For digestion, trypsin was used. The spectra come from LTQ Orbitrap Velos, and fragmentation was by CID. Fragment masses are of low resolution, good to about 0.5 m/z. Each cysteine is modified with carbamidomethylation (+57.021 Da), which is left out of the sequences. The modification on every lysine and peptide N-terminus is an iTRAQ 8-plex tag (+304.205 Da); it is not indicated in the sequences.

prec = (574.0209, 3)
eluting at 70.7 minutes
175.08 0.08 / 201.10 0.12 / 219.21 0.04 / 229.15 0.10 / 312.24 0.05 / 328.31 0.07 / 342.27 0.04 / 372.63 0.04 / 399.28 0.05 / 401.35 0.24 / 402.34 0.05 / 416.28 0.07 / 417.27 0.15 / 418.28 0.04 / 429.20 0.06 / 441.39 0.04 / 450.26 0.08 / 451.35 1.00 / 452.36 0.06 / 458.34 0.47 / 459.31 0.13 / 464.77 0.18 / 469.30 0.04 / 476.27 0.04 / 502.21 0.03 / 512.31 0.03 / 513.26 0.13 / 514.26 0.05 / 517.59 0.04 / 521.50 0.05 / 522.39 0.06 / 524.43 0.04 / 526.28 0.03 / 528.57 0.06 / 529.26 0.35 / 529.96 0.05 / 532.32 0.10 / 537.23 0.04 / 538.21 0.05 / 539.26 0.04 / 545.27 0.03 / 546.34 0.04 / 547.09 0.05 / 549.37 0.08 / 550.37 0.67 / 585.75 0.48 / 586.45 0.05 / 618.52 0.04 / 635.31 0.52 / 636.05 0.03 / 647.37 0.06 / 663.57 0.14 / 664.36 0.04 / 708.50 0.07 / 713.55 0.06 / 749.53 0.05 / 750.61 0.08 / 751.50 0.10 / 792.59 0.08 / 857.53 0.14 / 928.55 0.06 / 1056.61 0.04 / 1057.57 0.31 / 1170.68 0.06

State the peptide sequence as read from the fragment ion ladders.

Charge 3+ and m/z 574.0209 put the neutral mass of the precursor at 1719.041 Da.

y series read C-terminus first; origin at water plus a proton (19.018):
y1 451.35: +432.33 = K(+304.21)
y2 550.37: +99.02 = V
y3 663.57: +113.20 = L/I
y4 792.59: +129.02 = E
Last y ion to whole peptide (MH+): 927.46 = a gap, left open

Start at 1.007 (a proton) and follow the b series from the N-terminus:
b2 532.32: +531.31 = perhaps A + R, or L/I + N, or Q + V, after taking off the terminal +304.21 (order unknown)
b3 647.37: +115.05 = D
b5 857.53: +210.16 = perhaps L/I + P (order unknown)
b6 928.55: +71.02 = A
b7 1057.57: +129.02 = E
b8 1170.68: +113.11 = L/I
Subtracting water and the last b ion from MH+: 531.36 = perhaps K(+304.21) + V (order unknown)

Putting the steps together: <531.31>D<210.16>AELVK. This is not a full sequence. L stands for leucine or isoleucine, which have the same mass.

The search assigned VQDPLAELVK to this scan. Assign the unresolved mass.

531.31: [+304.2054]-VQ, 531.332 by calculation
210.16: PL, 210.137 by calculation
Total: 1719.039 Da calculated, 1719.041 Da from the precursor.

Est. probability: 99%
Annotated peaks: 451.35 -> y1, 452.36 -> y1 isotope, 464.77 -> b6++, 529.26 -> b7++, 532.32 -> b2, 550.37 -> y2, 585.75 -> b8++, 635.31 -> b9++, 647.37 -> b3, 663.57 -> y3, 792.59 -> y4, 857.53 -> b5, 928.55 -> b6, 1057.57 -> b7, 1170.68 -> b8